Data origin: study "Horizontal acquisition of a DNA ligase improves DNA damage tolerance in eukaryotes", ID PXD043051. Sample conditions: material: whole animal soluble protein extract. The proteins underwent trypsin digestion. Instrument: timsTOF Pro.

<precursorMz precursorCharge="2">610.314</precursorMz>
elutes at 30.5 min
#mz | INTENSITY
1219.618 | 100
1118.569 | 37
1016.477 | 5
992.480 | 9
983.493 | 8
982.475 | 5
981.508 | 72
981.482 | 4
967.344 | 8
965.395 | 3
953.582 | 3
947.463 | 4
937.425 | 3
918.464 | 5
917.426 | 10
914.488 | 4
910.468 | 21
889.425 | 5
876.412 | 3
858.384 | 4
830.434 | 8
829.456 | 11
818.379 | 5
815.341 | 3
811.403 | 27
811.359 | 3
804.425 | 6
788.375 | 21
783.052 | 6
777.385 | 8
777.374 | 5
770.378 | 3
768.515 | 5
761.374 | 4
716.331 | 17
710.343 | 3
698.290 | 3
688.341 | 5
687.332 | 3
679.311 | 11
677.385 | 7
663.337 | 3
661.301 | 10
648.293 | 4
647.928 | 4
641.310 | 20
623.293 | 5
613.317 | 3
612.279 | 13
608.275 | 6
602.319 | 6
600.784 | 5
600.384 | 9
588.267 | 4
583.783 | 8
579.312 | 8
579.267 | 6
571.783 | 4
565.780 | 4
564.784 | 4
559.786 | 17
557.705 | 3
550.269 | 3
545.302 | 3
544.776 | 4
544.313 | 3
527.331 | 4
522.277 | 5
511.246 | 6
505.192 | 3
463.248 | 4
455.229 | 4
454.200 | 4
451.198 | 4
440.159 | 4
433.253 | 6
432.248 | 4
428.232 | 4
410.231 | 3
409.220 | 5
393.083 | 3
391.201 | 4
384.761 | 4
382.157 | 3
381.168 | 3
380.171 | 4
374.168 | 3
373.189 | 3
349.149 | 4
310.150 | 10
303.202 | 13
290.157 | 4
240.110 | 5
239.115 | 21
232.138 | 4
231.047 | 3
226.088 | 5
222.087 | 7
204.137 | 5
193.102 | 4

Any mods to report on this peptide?
Modifications to report: none.

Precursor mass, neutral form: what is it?
1218.613 Da, i.e. (m/z − 1.00728) × 2.

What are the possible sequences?
THAVTMFEVGK
Match probability: 99%
Other possibilities: none close

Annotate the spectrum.
1219.618 -> precursor; 981.508 -> y9; 1118.569 -> y10; 811.403 -> y7; 788.375 -> b7; 910.468 -> y8; 239.115 -> b2; 641.310 -> b6; 559.786 -> y10^2; 303.202 -> y3; 310.150 -> b3; 917.426 -> b8; 579.312 -> y5; 204.137 -> y2; 409.220 -> b4; 889.425 -> a8; 1016.477 -> b9; 623.293 -> b6-18; 290.157 -> y5^2; 432.248 -> y4; 770.378 -> b7-18; 710.343 -> y6

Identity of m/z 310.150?
You are looking at b3 at m/z 310.150, which corresponds to the first 3 residues (THA), charge 1+.